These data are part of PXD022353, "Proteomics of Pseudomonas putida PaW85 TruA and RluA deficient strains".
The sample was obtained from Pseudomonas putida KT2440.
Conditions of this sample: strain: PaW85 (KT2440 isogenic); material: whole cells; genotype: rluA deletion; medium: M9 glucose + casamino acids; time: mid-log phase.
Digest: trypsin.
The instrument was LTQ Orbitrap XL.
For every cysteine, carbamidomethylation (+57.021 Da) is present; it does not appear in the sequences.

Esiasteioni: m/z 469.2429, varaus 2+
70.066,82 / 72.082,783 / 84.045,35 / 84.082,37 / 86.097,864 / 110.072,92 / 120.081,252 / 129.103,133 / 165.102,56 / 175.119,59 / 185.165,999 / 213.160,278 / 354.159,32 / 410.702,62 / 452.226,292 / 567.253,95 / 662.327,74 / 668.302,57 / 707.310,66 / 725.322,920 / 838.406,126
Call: VLGTDGYGR
Certainty: highly likely
PTMs: none; Molecular formula: C40H64N12O14; Matched intensity: 86%; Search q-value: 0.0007; Residues whose order the peaks leave open: G6-G8
Annotated peaks: 72.082: immonium V, 86.097: immonium L/I, 175.119: y1+, 185.165: a2+, 213.160: b2+, 354.159: y7-H2O++, 410.702: y8-H2O++, 452.226: y4+, 567.253: y5+, 668.302: y6+, 707.310: y7-H2O+, 725.322: y7+, 838.406: y8+